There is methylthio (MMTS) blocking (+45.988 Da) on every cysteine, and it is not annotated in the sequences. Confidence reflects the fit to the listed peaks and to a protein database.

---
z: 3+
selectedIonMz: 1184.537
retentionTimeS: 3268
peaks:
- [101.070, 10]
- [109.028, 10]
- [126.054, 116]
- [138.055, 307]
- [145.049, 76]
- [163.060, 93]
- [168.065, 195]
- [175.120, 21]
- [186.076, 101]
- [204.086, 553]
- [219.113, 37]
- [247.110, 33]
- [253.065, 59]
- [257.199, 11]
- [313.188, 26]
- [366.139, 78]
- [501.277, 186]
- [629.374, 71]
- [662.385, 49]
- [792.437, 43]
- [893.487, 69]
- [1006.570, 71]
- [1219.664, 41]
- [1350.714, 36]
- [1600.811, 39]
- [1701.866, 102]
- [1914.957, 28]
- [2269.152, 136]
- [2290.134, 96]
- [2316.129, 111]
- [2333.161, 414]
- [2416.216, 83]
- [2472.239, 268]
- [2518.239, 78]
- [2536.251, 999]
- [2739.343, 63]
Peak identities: y1 (175.120), y4 (501.277), y5 (629.374), y6 (792.437), y7 (893.487), y8 (1006.570), y10 (1219.664), y11 (1350.714), y13 (1600.811), y14 (1701.866), y16 (1914.957), b2 (247.110), a2 (219.113), oxonium HexNAc fragment (138.055), oxonium HexNAc-2H2O (168.065), oxonium HexNAc-H2O (186.076), oxonium HexNAc (204.086), oxonium HexHexNAc (366.139), Y0 (2333.161), Y1 (2536.251), Y2 (2739.343), imm Q (101.070)
ID: M(+15.99)VTAN(+1216.42)VTSYMNVLTYKPTQR via the M+2 peak, probability 90%
Modifications: oxidation on M1 and an N-glycan of composition HexNAc2Hex5 on N5; Protein: Zona pellucida sperm-binding protein 3-like (ZP3, A0AAD8D2L1); Residues: 84-103; Stretches of unproven order: M1-V2, T3-A4, N5-V6, S8-Y9, N11-V12, P17-Q19

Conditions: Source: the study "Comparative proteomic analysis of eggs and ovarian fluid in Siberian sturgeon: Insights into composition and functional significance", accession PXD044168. Species sampled: Acipenser baerii. Digested with trypsin. Analysis was carried out on Orbitrap Exploris 480.